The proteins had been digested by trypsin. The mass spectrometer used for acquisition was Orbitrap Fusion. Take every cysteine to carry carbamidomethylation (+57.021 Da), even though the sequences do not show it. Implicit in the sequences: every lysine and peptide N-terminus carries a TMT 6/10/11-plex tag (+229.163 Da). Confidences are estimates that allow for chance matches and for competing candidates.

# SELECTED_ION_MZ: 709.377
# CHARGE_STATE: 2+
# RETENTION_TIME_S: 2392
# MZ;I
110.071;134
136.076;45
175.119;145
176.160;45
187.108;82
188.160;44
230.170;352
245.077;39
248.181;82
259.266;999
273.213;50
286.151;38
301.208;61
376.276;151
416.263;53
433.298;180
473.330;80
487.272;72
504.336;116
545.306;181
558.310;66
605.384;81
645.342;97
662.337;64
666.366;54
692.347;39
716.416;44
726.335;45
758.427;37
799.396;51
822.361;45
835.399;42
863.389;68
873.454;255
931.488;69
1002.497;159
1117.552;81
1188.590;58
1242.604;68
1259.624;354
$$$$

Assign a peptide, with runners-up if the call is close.
AGEASLDELQR, probability 99%

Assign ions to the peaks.
y1 at 175.119, tag ion at 230.170, a1 at 273.213, y2-NH3 at 286.151, b1 at 301.208, y3 at 416.263, b3 at 487.272, y4 at 545.306, b4 at 558.310, b5 at 645.342, b6 at 758.427, b7 at 873.454, y8 at 931.488, b8 at 1002.497, y10 at 1117.552

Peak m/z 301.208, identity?
For m/z 301.208, the assignment is b1: the first residue (A), charge 1+.

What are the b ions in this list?
b1, b3, b4, b5, b6, b7 and b8.

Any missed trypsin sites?
Missed sites: 0.

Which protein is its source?
Benzil reductase ((S)-benzoin forming) (yueD, O32099), residues 90 to 100.